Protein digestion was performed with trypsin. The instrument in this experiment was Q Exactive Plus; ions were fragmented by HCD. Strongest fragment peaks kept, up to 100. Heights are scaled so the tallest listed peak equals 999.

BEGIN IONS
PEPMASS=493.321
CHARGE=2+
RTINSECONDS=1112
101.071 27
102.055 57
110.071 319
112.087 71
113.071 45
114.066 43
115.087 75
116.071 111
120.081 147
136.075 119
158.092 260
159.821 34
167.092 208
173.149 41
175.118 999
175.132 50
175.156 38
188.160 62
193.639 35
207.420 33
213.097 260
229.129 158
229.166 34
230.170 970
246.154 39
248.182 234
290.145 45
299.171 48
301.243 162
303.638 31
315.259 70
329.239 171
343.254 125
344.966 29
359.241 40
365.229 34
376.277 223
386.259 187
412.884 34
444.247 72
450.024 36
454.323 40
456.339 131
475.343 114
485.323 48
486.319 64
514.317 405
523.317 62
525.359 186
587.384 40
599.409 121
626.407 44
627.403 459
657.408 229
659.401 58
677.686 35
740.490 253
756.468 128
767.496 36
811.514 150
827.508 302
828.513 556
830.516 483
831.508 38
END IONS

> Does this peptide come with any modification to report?
Yes, the peptide has a TMT 6/10/11-plex tag on the N-terminus.

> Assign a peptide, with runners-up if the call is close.
(+229.16)-VGQLLAR (very strong)

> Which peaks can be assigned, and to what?
175.118 [y1+], 230.170 [whole tag], 627.403 [b4+], 514.317 [b3+], 158.092 [y1-NH3+], 740.490 [b5+], 657.408 [y6+], 386.259 [b2+], 329.239 [b1+], 301.243 [a1+], 229.129 [y2-NH3+], 811.514 [b6+], 599.409 [a4+], 112.087 [immonium R-NH3], 486.319 [a3+], 299.171 [int GQL], 359.241 [y3+], 246.154 [y2+], 101.071 [immonium Q]

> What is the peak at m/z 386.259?
The ion b2+ gives the peak at m/z 386.259; it corresponds to the first 2 residues (VG), charge 1+.

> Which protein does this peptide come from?
Protein CR006 P-loop domain-containing protein (D0Y83_00910, A0A5P6NES8), residues 241 to 247.